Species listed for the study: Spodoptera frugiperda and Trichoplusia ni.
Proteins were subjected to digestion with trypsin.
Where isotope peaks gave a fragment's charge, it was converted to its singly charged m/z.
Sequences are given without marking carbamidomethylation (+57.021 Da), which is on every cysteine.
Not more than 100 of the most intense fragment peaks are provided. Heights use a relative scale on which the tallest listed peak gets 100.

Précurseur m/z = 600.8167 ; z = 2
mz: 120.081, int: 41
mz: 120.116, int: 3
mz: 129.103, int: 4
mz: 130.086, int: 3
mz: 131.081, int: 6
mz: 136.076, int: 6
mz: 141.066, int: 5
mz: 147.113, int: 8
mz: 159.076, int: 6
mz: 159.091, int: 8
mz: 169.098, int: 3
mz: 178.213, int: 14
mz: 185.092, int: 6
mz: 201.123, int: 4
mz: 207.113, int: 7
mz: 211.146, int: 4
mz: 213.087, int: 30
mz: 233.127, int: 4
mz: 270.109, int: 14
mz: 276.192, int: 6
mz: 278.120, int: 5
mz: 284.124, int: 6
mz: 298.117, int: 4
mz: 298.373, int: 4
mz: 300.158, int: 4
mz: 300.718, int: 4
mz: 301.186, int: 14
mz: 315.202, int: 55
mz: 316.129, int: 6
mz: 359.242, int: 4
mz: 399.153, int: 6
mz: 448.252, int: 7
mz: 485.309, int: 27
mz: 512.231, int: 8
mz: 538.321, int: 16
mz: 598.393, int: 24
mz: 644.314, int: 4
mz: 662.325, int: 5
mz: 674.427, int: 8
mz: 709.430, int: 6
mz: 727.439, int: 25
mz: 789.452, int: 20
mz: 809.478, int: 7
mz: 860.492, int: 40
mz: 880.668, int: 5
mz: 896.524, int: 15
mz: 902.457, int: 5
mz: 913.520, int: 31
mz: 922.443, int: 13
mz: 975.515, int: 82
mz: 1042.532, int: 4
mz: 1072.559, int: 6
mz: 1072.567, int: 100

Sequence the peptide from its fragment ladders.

Taking the precursor at m/z 600.8167 with its charge of 2+, we get a neutral mass of 1199.619 Da.

The y series is read from the C-terminus and starts from water plus a proton (19.018):
y1 147.113: +128.095 = K
y3 301.186: +154.073 = a gap, perhaps G + P
y4 448.252: +147.066 = F
y6 674.427: +226.175 = possibly L/I + L/I
y7 789.452: +115.025 = D
y8 860.492: +71.040 = A
y9 975.515: +115.023 = D
y10 1072.567: +97.052 = P
MH+ minus the last y ion: 128.06 = a gap, perhaps Q, or A + G

Reading, N- to C-terminus: [128.06 Da]PDAD[226.175 Da]F[154.073 Da]K (unresolved stretches are given as masses).

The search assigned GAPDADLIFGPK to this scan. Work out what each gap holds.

Gap 128.06 -> GA (128.059)
Gap 226.175 -> LI (226.168)
Gap 154.073 -> GP (154.074)
Total: 1199.619 Da calculated, 1199.619 Da from the precursor.

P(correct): 0.99
Ions assigned:
147.113: y1+
301.186: y3+
448.252: y4+
674.427: y6+
789.452: y7+
860.492: y8+
975.515: y9+
1072.567: y10+
129.103: y1-H2O+
130.086: y1-NH3+
169.098: int. AP
185.092: int. PD-CO
213.087: int. PD
284.124: int. APD
300.158: int. ADL
399.153: int. PDAD
120.081: imm. F